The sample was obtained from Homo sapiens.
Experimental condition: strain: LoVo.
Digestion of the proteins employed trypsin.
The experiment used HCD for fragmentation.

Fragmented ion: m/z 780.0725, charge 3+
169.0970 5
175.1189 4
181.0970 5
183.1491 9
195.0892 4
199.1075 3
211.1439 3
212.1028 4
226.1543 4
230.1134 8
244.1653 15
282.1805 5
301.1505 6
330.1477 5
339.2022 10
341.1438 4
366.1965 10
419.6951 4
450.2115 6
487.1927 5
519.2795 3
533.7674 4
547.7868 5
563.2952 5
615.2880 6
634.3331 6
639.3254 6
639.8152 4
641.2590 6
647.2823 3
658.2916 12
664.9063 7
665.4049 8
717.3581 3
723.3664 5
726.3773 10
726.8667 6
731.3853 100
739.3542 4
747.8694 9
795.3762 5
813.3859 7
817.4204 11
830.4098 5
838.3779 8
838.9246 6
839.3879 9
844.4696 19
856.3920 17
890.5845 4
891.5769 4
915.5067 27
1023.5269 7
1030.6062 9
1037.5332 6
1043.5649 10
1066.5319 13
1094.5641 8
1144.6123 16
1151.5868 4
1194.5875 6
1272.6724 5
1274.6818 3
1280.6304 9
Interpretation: [+43.0058]-HGYEKPTPIQTQAIPAIMSGR - good or HGYEK[+43.0058]PTPIQTQAIPAIMSGR - speculative
Same sequence; the site is what is uncertain.
Elemental formula: C102H164N30O31S
Error: +2.4 ppm
Explained intensity: 63%
Cleavages seen: 12 of 20
Protein: Probable ATP-dependent RNA helicase DDX46 (DDX46, Q7L014)
Location: 390-410
Species: Homo sapiens
Order not fixed by the main ion series: H1-K5, P6-T7, P8-I9, M18-G20
Explained peaks for the leading candidate:
169.0970 5 internal PA
175.1189 4 y1
181.0970 5 internal PT-H2O
183.1491 9 internal PI-CO
195.0892 4 ?
199.1075 3 internal PT
211.1439 3 internal PI
212.1028 4 internal QT-H2O
226.1543 4 internal KP
230.1134 8 internal QT
244.1653 15 ?
282.1805 5 internal AIP
301.1505 6 internal TQA
330.1477 5 ?
339.2022 10 internal PIQ
341.1438 4 ?
366.1965 10 y7++
419.6951 4 b7-H2O++
450.2115 6 y4
487.1927 5 ?
519.2795 3 ?
533.7674 4 b9++
547.7868 5 ?
563.2952 5 y5
615.2880 6 ?
634.3331 6 y6
639.3254 6 ?
639.8152 4 ?
641.2590 6 ?
647.2823 3 ?
658.2916 12 b5
664.9063 7 ?
665.4049 8 ?
717.3581 3 ?
723.3664 5 ?
726.3773 10 ?
726.8667 6 ?
731.3853 100 y7
739.3542 4 b13-NH3++
747.8694 9 b13++
795.3762 5 ?
813.3859 7 ?
817.4204 11 ?
830.4098 5 ?
838.3779 8 b7-H2O
838.9246 6 ?
839.3879 9 ?
844.4696 19 y8
856.3920 17 b7
890.5845 4 ?
891.5769 4 ?
915.5067 27 y9
1023.5269 7 ?
1030.6062 9 ?
1037.5332 6 ?
1043.5649 10 y10
1066.5319 13 b9
1094.5641 8 ?
1144.6123 16 y11
1151.5868 4 ?
1194.5875 6 b10
1272.6724 5 y12
1274.6818 3 ?
1280.6304 9 ?